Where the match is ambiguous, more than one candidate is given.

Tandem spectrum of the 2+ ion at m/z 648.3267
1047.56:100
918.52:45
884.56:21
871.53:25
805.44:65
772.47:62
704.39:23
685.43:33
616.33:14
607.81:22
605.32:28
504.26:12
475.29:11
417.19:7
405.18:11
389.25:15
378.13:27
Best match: TM[Oxidation]ELTVTDIEK
How sure: 99%
Formula: C54H94N12O22S
Monoisotopic mass: 1294.6326 Da
Error: +4.8 ppm
Explained intensity: 61%
Backbone bonds with an ion: 6 of 10
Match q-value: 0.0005
Protein: ATP synthase subunit delta, chloroplastic (ATPD, Q9SSS9)
Observed mass: 1294.639 Da
Cleavage: one end was not made by the enzyme
Residues the ladder does not order: T1-M2, T7-D8, I9-K11
What each peak is:
1047.56:100 y9
918.52:45 y8
884.56:21 unassigned
871.53:25 unassigned
805.44:65 y7
772.47:62 unassigned
704.39:23 y6
685.43:33 unassigned
616.33:14 precursor-CH4SO++
607.81:22 unassigned
605.32:28 y5
504.26:12 unassigned
475.29:11 unassigned
417.19:7 unassigned
405.18:11 unassigned
389.25:15 y3
378.13:27 b3

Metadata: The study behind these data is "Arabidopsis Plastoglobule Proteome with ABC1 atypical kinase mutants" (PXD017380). Species of origin: Arabidopsis thaliana. Experimental condition: strain: Col-0; time: 2.5 weeks growth; medium: soil, 16 hour photoperiod. Protein digestion was performed with trypsin. Mass spectrometer used: Q Exactive.